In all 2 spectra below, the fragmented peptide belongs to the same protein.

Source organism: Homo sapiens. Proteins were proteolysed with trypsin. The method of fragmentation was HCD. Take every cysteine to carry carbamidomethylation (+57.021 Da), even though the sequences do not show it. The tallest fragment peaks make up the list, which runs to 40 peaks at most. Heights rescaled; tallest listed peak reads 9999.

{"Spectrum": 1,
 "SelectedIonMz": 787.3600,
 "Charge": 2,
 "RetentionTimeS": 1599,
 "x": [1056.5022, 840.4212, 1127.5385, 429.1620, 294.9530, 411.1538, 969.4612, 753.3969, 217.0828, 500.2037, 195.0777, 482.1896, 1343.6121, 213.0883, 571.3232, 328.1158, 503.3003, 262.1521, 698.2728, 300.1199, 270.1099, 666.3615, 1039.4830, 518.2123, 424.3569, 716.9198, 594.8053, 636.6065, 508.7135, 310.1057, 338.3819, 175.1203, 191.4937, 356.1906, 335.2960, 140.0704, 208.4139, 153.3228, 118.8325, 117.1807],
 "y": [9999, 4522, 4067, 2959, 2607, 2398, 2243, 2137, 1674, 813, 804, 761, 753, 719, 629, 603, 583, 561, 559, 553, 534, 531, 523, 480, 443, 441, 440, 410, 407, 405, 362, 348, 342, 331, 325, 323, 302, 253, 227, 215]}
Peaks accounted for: 175.1203 [y1], 213.0883 [b2-18], 217.0828 [internal-TD], 262.1521 [y2], 328.1158 [b3-18], 429.1620 [b4-18], 500.2037 [b5-18], 503.3003 [y4], 518.2123 [b5], 666.3615 [y5], 753.3969 [y6], 840.4212 [y7], 969.4612 [y8], 1039.4830 [y9-17], 1056.5022 [y9], 1127.5385 [y10], 1343.6121 [y12]
Peptide: ETDTASESSYQLSR (0.90)

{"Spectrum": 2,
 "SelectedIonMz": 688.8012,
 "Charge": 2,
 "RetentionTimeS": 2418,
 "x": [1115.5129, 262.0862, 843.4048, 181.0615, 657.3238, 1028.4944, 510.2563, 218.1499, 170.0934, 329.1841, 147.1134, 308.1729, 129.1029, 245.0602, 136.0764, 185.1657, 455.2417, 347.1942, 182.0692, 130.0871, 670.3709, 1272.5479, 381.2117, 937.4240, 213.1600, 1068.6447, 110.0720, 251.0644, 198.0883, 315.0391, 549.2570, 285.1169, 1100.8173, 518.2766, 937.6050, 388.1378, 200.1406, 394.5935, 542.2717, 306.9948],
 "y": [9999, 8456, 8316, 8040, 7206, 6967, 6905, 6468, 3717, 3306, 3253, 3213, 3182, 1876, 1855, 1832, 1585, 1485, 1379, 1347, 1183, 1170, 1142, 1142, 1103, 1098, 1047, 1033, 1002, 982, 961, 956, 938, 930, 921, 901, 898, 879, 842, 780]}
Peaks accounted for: 129.1029 [y1-18], 130.0871 [y1-17], 136.0764 [imm. Y], 147.1134 [y1], 198.0883 [b2-64], 200.1406 [y2-18], 218.1499 [y2], 245.0602 [b2-17], 262.0862 [b2], 329.1841 [y3-18], 347.1942 [y3], 510.2563 [y4], 549.2570 [y9-18(2+)], 657.3238 [y5], 843.4048 [y6], 1028.4944 [y8], 1115.5129 [y9]
Peptide: NM[Oxidation]SGQWFYEAK (0.99)

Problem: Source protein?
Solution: Synaptotagmin-like protein 2 (SYTL2, Q9HCH5).

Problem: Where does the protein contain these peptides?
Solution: NMSGQWFYEAK (48-58), ETDTASESSYQLSR (575-588).

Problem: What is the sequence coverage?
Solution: The peptides include 25 of the 934 residues of the protein (3%).